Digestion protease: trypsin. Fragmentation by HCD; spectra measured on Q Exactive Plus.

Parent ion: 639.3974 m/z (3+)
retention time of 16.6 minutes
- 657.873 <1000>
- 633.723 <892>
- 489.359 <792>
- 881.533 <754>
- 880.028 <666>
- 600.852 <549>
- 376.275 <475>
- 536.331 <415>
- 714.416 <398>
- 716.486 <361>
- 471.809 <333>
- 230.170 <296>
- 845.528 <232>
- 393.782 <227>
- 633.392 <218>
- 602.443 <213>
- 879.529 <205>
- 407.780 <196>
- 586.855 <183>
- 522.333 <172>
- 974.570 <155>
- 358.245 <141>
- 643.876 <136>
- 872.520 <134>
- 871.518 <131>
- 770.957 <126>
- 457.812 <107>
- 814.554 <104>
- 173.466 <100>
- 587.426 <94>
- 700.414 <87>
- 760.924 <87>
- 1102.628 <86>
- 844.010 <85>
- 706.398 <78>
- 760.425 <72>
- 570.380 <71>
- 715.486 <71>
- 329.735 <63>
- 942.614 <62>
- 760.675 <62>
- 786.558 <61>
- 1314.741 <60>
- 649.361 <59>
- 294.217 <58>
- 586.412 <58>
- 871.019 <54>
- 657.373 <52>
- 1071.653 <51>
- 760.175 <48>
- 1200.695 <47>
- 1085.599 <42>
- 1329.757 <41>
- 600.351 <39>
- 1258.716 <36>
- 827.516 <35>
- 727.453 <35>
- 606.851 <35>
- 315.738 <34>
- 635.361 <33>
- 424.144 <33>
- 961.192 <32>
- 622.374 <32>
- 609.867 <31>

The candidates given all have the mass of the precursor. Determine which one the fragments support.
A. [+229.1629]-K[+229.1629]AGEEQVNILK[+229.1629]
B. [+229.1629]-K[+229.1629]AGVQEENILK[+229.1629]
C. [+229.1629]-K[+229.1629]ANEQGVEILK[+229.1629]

Option B: [+229.1629]-K[+229.1629]AGVQEENILK[+229.1629].

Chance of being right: 0.99
Peak labels: 230.17 intact tag, 294.22 b(1)^2+, 329.74 b(2)^2+, 358.25 b(3)^2+, 376.28 y(1), 407.78 b(4)^2+, 471.81 b(5)^2+, 489.36 y(2), 536.33 b(6)^2+, 587.43 b(1), 600.85 b(7)^2+, 602.44 y(3), 633.39 prec-18^3+, 633.72 prec-17^3+, 649.36 b(8)-17^2+, 657.87 b(8)^2+, 714.42 b(9)^2+, 715.49 b(3), 716.49 y(4), 770.96 b(10)^2+, 786.56 a(4), 814.55 b(4), 827.52 y(5)-18, 845.53 y(5), 942.61 b(5), 974.57 y(6), 1071.65 b(6), 1085.60 y(7)-17, 1102.63 y(7), 1200.70 b(7), 1258.72 y(9), 1314.74 b(8), 1329.76 y(10)